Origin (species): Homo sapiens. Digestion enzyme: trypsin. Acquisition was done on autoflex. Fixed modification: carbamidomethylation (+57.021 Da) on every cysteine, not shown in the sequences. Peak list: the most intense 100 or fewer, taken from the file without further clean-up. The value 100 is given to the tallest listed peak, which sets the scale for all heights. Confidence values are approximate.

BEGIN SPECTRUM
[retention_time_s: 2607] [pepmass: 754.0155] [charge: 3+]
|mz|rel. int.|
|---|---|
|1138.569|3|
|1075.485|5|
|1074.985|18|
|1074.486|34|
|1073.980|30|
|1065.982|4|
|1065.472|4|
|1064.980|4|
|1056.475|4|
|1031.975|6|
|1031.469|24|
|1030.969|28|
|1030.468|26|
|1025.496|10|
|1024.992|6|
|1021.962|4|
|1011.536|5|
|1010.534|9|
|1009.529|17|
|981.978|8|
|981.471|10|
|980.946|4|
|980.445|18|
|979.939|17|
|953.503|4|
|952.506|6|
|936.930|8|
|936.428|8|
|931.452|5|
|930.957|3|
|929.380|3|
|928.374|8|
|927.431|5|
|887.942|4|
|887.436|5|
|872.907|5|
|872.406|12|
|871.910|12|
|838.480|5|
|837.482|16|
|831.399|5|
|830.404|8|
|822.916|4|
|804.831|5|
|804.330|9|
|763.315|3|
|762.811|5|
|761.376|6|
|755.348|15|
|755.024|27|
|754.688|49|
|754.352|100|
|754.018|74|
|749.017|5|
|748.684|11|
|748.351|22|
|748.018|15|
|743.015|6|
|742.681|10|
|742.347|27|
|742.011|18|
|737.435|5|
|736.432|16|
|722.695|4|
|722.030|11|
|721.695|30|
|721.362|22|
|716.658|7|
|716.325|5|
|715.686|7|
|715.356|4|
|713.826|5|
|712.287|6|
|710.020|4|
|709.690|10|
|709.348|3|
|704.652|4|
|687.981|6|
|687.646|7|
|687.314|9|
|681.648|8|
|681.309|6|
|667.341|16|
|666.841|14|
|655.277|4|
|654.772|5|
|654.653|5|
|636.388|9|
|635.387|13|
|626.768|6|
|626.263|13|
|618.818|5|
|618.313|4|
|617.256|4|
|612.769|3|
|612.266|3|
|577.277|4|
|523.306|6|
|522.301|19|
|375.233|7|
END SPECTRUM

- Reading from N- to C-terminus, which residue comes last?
  Arginine, symbol R.

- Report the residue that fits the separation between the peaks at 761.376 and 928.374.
  Observed difference: 166.998. Matching residue: serine (S) with phosphorylation. Residue mass: 166.998.

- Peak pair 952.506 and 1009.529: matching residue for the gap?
  A gap of 57.023 fits glycine (G), residue mass 57.021.

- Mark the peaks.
  375.233 [y3], 522.301 [y4], 523.306 [y4 M+1], 577.277 [b11-H3PO4++], 617.256 [b11-H2O++], 618.313 [y11++], 618.818 [y11++ M+1], 626.263 [b11++], 626.768 [b11++ M+1], 635.387 [y5], 636.388 [y5 M+1], 654.772 [b12++], 655.277 [b12++ M+1], 666.841 [y12++], 667.341 [y12++ M+1], 687.314 [y18+++], 687.646 [y18+++ M+1], 687.981 [y18+++ M+2], 712.287 [b13++], 713.826 [b14-H3PO4++], 716.325 [y19+++], 716.658 [y19+++ M+1], 721.362 [prec-H3PO4+++], 721.695 [prec-H3PO4+++ M+1], 722.030 [prec-H3PO4+++ M+2], 736.432 [y6], 737.435 [y6 M+1], 748.018 [prec-H2O+++], 748.351 [prec-H2O+++ M+1], 748.684 [prec-H2O+++ M+2], 749.017 [prec-H2O+++ M+3], 754.018 [prec+++], 754.352 [prec+++ M+1], 754.688 [prec+++ M+2], 755.024 [prec+++ M+3], 761.376 [b7], 762.811 [b14++], 763.315 [b14++ M+1], 804.330 [b15-H2O++], 804.831 [b15-H2O++ M+1], 822.916 [y15-H3PO4++], 830.404 [b8-H3PO4], 831.399 [b8-H3PO4 M+1], 837.482 [y7], 838.480 [y7 M+1], 871.910 [y15++], 872.406 [y15++ M+1], 872.907 [y15++ M+2], 887.436 [y16-H3PO4++], 887.942 [y16-H3PO4++ M+1], 927.431 [y16-H2O++], 928.374 [b8], 929.380 [b8 M+1], 930.957 [y17-H3PO4++], 931.452 [y17-H3PO4++ M+1], 936.428 [y16++], 936.930 [y16++ M+1], 952.506 [y8], 953.503 [y8 M+1], 979.939 [y17++], 980.445 [y17++ M+1], 980.946 [y17++ M+2], 981.471 [y18-H3PO4++], 981.978 [y18-H3PO4++ M+1], 1009.529 [y9], 1010.534 [y9 M+1], 1011.536 [y9 M+2], 1021.962 [y18-NH3++], 1024.992 [y19-H3PO4++], 1025.496 [y19-H3PO4++ M+1], 1030.468 [y18++], 1030.969 [y18++ M+1], 1031.469 [y18++ M+2], 1031.975 [y18++ M+3], 1064.980 [y19-H2O++], 1073.980 [y19++], 1074.486 [y19++ M+1], 1074.985 [y19++ M+2], 1075.485 [y19++ M+3], 1138.569 [y10]

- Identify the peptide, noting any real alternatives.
  * ISTSESRS(ph)PPEGDTTLFLSR	90%
* ISTSES(ph)RSPPEGDTTLFLSR	5%
The peaks do not settle the modification site.